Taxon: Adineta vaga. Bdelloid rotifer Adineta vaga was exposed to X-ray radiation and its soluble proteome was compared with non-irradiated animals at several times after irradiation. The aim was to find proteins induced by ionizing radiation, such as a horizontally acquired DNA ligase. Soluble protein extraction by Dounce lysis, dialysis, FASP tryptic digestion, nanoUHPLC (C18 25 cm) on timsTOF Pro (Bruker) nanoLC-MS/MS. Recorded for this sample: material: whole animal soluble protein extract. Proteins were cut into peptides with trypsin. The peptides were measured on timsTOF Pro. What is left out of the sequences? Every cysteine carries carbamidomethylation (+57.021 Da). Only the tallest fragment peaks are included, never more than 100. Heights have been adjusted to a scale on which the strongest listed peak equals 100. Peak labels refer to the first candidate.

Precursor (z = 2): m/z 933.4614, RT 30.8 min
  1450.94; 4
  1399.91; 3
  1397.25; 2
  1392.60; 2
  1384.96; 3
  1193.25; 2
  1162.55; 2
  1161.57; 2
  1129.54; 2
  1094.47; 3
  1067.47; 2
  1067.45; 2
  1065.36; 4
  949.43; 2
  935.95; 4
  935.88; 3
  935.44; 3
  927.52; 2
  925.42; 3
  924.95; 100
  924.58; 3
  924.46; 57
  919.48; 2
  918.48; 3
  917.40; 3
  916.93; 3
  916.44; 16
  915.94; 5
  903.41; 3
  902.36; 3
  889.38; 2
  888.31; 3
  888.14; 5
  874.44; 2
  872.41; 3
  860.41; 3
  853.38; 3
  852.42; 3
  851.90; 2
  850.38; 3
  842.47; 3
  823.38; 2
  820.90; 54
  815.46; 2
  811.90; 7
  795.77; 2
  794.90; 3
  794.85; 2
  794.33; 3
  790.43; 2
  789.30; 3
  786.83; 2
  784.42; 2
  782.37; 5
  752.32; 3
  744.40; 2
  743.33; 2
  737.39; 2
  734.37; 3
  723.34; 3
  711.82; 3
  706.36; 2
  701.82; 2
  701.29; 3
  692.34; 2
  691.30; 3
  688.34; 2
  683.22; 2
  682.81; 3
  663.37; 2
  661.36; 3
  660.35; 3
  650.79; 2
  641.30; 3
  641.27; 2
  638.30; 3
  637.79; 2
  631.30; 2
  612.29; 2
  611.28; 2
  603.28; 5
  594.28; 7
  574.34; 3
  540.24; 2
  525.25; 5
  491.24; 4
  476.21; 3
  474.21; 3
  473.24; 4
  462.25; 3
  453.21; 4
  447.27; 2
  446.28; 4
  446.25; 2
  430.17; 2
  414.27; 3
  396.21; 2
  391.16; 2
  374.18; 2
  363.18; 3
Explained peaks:
mz,ion
446.28,y3 +WIK
574.34,y4 +Q
661.36,y5 +S
918.48,y7 +EQ
1161.57,y9 +NE
688.34,y11^2 +TL
820.90,y13^2 +HQ
363.18,b3 +QPH
491.24,b4 +Q
603.28,b10^2
860.41,b14^2
811.90,y13-H2O^2
474.21,b4-NH3
594.28,b10-H2O^2
637.79,b11-H2O^2
701.82,b12-H2O^2
794.85,b13-H2O^2
851.90,b14-NH3^2
924.46,precursor-H2O^2
924.95,precursor-NH3^2
Proposed peptide: QPHQTLNEEQSQWIK [98%]
Molecular formula: C81H124N24O27; Mass error: +0.8 ppm; Matched intensity: 54%; Cleavages seen: 9 of 14; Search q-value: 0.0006; Neutral mass: 1864.908 Da; Residues the ladder does not order: Q1-P2, T5-L6, N7-E8, E9-Q10, W13-I14